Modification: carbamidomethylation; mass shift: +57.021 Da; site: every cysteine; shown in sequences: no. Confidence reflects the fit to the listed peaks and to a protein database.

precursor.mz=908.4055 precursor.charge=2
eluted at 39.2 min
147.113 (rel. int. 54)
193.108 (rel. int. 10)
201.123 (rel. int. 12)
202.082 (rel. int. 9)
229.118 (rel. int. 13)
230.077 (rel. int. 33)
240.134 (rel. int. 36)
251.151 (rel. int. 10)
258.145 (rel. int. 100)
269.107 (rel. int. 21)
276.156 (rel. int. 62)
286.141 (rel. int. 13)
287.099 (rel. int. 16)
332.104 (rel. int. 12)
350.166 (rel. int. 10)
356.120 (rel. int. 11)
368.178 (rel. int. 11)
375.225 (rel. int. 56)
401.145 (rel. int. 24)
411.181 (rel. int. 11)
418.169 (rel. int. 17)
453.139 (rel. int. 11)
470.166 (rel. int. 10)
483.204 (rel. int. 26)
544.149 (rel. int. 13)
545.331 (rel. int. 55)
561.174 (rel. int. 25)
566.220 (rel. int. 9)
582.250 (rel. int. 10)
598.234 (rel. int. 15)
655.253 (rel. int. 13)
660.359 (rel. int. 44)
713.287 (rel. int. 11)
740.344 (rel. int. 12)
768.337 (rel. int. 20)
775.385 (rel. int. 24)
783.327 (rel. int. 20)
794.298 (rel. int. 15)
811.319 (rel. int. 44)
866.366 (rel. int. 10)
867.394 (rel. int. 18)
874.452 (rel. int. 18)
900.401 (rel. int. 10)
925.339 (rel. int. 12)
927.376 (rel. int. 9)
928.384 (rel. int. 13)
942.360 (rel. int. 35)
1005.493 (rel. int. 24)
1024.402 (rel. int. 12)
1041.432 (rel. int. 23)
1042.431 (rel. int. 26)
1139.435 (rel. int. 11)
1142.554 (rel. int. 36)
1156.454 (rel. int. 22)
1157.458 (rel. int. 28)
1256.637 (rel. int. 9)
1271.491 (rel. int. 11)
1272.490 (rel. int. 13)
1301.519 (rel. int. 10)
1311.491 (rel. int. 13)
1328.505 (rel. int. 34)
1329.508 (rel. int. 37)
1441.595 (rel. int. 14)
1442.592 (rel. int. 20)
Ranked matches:
  NDGNCIHMVDN[Deamidated]GIVEK	99%
Formula: C73H118N22O28S2
Backbone bonds with an ion: 14 of 15
Neutral mass: 1814.796 Da
Order not fixed by the main ion series: N1-D2
Matched peaks: 147.113 [y1], 201.123 [int VE-CO], 202.082 [a2], 229.118 [int VE], 230.077 [b2], 251.151 [int IH], 258.145 [y2-H2O], 269.107 [int HM], 276.156 [y2], 286.141 [int N[Deamidated]GI], 287.099 [b3], 332.104 [int GNC], 368.178 [int HMV], 375.225 [y3], 401.145 [b4], 411.181 [int CIH], 483.204 [int HMVD], 544.149 [b5-NH3], 545.331 [y5], 561.174 [b5], 660.359 [y6], 775.385 [y7], 783.327 [a7], 794.298 [b7-NH3], 811.319 [b7], 874.452 [y8], 925.339 [b8-NH3], 942.360 [b8], 1005.493 [y9], 1024.402 [b9-NH3], 1041.432 [b9], 1042.431 [b9+i], 1139.435 [b10-NH3], 1142.554 [y10], 1156.454 [b10], 1157.458 [b10+i], 1271.491 [b11], 1272.490 [b11+i], 1328.505 [b12], 1329.508 [b12+i], 1441.595 [b13], 1442.592 [b13+i]

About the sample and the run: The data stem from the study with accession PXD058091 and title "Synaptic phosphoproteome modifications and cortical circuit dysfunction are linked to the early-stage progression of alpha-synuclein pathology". Sampled organism(s): Mus musculus. Recorded for this sample: strain: C57; material: sensorimotor cortex homogenate; treatment: alpha-synuclein preformed fibrils; time: 3 months post-injection; extract: phosphopeptide enrichment (PolyMAC). Proteins were subjected to digestion with trypsin. Fragment spectra were generated by HCD and measured on Orbitrap Fusion Lumos.